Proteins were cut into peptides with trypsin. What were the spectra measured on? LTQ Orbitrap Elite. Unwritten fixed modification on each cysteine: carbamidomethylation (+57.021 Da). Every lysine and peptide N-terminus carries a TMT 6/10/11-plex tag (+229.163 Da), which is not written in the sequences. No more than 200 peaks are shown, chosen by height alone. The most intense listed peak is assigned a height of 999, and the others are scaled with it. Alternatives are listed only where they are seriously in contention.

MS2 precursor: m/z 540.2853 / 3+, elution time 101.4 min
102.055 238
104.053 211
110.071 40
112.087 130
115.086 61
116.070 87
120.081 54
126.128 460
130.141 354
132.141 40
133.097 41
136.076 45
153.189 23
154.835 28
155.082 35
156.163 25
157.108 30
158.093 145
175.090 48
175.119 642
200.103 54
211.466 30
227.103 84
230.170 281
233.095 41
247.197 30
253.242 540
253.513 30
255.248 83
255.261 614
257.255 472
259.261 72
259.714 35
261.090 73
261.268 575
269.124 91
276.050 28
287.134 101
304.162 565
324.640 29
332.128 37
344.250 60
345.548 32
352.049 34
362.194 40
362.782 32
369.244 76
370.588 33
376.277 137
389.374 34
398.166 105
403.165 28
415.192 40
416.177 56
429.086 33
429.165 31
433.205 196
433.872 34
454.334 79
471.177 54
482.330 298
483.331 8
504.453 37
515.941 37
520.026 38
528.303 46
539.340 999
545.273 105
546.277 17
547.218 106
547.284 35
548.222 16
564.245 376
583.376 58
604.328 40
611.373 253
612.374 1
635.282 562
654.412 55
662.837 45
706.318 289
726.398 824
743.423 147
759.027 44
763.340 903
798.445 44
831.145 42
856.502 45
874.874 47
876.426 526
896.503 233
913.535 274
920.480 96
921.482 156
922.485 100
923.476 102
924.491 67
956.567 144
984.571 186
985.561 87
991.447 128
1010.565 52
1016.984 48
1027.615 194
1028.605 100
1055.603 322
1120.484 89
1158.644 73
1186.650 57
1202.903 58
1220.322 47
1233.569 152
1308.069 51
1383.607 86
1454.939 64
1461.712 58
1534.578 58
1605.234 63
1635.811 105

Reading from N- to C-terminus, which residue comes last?
Arginine (R)

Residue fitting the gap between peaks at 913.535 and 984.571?
Difference 71.036, in line with alanine (A) (residue mass 71.037).

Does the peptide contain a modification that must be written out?
Modifications to report: none.

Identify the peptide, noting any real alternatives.
RIEDLGAAMEER 99%

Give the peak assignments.
immonium E = 102.055 | immonium M = 104.053 | immonium R-17 = 112.087 | reporter = 126.128 | reporter = 130.141 | y1-18 = 157.108 | y1-17 = 158.093 | y1 = 175.119 | internal GAA = 200.103 | tag ion = 230.170 | internal ME-28 = 233.095 | internal ME = 261.090 | y2-17 = 287.134 | y2 = 304.162 | internal AME = 332.128 | internal AAME = 403.165 | y3-18 = 415.192 | y3-17 = 416.177 | y3 = 433.205 | b2-17 = 482.330 | b2-17+i = 483.331 | b8^2 = 528.303 | y4-17 = 547.218 | y4-17+i = 548.222 | y4 = 564.245 | b3-17 = 611.373 | b3-17+i = 612.374 | y5 = 635.282 | y6 = 706.318 | b4-17 = 726.398 | b4 = 743.423 | y7 = 763.340 | b5 = 856.502 | y8 = 876.426 | b6-17 = 896.503 | b6 = 913.535 | a7 = 956.567 | b7 = 984.571 | y9 = 991.447 | a8 = 1027.615 | b8 = 1055.603 | y10 = 1120.484 | a9 = 1158.644 | b9 = 1186.650 | y11 = 1233.569

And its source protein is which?
Spectrin alpha (MGAL_10B045158, A0A8B6D810), residues 2215 to 2226.